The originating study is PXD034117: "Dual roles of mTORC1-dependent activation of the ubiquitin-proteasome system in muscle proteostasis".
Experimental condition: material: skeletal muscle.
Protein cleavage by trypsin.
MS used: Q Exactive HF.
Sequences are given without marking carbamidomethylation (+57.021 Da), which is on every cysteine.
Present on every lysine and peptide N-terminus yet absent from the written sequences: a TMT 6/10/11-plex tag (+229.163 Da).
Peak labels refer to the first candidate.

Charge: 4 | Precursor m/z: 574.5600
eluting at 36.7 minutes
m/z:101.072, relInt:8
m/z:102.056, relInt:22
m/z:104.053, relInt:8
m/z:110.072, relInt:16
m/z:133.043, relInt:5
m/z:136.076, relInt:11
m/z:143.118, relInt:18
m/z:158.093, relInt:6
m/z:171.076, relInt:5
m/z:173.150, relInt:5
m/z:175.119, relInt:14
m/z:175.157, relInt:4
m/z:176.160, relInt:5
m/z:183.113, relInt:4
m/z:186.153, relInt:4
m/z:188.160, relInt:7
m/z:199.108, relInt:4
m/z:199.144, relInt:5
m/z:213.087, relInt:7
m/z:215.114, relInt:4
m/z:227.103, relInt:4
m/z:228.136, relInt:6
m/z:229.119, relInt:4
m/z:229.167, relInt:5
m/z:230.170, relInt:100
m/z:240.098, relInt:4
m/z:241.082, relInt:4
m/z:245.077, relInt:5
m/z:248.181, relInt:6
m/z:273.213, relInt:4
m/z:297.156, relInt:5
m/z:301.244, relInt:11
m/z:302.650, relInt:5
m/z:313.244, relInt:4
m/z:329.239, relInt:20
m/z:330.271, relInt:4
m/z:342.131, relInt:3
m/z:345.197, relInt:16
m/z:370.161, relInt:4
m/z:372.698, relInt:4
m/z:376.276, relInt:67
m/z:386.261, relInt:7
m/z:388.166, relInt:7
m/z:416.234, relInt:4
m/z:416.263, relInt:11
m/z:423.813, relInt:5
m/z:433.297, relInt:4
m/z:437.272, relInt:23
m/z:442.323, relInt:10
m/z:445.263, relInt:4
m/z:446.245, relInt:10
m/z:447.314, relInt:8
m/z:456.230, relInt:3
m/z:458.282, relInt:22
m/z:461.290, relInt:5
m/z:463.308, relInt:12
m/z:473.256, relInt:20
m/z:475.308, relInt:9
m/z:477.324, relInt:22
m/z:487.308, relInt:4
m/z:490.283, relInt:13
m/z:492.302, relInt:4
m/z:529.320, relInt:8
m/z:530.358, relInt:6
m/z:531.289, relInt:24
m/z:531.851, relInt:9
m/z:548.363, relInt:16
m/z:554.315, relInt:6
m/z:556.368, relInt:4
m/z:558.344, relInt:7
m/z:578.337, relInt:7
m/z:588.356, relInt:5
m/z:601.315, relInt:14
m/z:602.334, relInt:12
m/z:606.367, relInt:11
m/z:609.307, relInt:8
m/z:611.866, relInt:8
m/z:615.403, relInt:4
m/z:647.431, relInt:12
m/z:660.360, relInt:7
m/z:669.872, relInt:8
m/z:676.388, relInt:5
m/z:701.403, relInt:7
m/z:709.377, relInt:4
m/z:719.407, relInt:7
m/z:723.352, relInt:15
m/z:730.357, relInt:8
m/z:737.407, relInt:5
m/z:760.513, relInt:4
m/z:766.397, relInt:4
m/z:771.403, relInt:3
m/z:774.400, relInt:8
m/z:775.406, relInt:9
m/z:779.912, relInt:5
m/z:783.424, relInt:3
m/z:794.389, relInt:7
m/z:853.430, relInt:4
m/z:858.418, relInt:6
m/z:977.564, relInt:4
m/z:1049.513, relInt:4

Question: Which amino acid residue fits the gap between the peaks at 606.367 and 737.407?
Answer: A gap of 131.040 fits methionine (M), residue mass 131.040.

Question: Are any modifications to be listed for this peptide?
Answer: No, none.

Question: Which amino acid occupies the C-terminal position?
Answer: It is lysine (K).

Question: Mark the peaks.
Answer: 101.072 -> Imm-Q | 102.056 -> Imm-E | 104.053 -> Imm-M | 230.170 -> cleaved tag | 345.197 -> b1+ | 376.276 -> y1+ | 445.263 -> a2+ | 456.230 -> b2-NH3+ | 473.256 -> b2+ | 477.324 -> y2+ | 588.356 -> y3-H2O+ | 601.315 -> b3+ | 602.334 -> internal KED | 606.367 -> y3+ | 669.872 -> y7++ | 701.403 -> internal VKED | 719.407 -> y8++ | 730.357 -> b4+ | 737.407 -> y4+ | 771.403 -> b9-NH3++ | 779.912 -> b9++ | 858.418 -> b5+

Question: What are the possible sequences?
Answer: DQQEQVKEDMETK
Certainty: very high, 99%

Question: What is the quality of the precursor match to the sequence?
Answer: Using the theoretical m/z of 574.5581, one obtains an error of +3.3 ppm.

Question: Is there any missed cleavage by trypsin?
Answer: 1 altogether: after K7.

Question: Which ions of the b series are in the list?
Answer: b1, b2, b3, b4, b5 and b9.

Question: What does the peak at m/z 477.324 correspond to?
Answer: It is y2+ at m/z 477.324: the last 2 residues (TK), charge 1+.